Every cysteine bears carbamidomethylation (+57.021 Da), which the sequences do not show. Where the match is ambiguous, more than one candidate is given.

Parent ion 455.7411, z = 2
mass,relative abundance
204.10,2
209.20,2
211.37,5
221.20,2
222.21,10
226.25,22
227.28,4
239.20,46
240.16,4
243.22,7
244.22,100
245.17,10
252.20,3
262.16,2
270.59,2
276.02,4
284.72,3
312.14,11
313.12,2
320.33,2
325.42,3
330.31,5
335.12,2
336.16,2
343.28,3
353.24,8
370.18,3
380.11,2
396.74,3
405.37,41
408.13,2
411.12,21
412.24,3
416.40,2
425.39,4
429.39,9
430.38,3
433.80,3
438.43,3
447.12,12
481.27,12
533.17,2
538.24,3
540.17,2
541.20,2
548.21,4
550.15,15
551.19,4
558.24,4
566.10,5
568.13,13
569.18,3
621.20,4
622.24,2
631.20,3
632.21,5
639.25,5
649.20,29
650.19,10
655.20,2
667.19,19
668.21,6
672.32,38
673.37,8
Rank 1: THNQSVPK
Confidence: firm, 99%
Competing matches: -
Modified residues: none | Elemental formula: C38H63N13O13 | Calculated mass: 909.4668 Da | Intensity explained: 52% | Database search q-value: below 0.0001 | Protein match: Cell division protein FtsZ (ftsZ, P17865) | Position in protein: 336-343 | Species: Bacillus subtilis | Precursor neutral mass: 909.468 Da
Peak identities: b2-H2O = 221.20, y2-H2O = 226.25, b2 = 239.20, y2 = 244.22, b3-H2O = 335.12, y3 = 343.28, b3 = 353.24, y7++ = 405.37, precursor-H2O++ = 447.12, b4 = 481.27, y6 = 672.32, y6 M+1 = 673.37

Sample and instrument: Organism(s): Bacillus subtilis subsp. subtilis NCIB 3610 = ATCC 6051 = DSM 10. Cell pellets lysed in 6 M guanidine HCl with heating, methanol precipitation, reduction/alkylation (TCEP/CAA) in urea, overnight trypsin digestion, Strata-X desalting; peptides analysed by nanoLC-MS/MS on Orbitrap instruments. Protease for the digest: trypsin. Acquired with HCD fragmentation. Fragment masses are of low resolution, good to about 0.5 m/z.